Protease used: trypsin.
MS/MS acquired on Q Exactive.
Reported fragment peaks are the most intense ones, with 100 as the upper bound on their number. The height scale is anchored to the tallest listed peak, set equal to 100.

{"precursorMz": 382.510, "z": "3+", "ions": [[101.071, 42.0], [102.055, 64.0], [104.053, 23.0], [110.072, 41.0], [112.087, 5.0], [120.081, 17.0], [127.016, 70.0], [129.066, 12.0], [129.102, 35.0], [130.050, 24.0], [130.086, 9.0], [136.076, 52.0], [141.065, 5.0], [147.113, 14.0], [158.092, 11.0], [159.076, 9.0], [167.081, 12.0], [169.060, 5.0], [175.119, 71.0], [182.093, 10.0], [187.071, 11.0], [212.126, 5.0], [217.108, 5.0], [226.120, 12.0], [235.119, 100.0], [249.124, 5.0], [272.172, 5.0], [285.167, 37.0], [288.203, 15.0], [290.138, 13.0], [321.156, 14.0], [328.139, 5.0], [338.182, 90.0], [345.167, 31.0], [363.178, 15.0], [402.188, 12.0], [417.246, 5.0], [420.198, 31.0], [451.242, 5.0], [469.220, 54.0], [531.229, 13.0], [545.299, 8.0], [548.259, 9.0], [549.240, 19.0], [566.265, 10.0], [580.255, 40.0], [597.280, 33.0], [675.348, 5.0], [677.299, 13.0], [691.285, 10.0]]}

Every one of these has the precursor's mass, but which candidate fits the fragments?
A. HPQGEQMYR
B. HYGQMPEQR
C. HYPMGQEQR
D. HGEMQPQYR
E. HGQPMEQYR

Choose A, HPQGEQMYR. Series b and y, matched ions: 10 for A, 1 for B, 1 for C, 2 for D and 3 for E.

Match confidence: 0.99
What each peak is: imm(Q) 101.071 | imm(E) 102.055 | imm(M) 104.053 | imm(H) 110.072 | imm(R-NH3) 112.087 | imm(Y) 136.076 | y1-NH3 158.092 | GE-CO internal 159.076 | GE-H2O internal 169.060 | y1 175.119 | b3^2+ 182.093 | GE internal 187.071 | b2-H2O 217.108 | PQ internal 226.120 | b2 235.119 | y2-NH3 321.156 | y2 338.182 | b3-H2O 345.167 | b3 363.178 | b4-H2O 402.188 | b4 420.198 | y3 469.220 | b5-H2O 531.229 | b5 549.240 | y4-NH3 580.255 | y4 597.280 | b6 677.299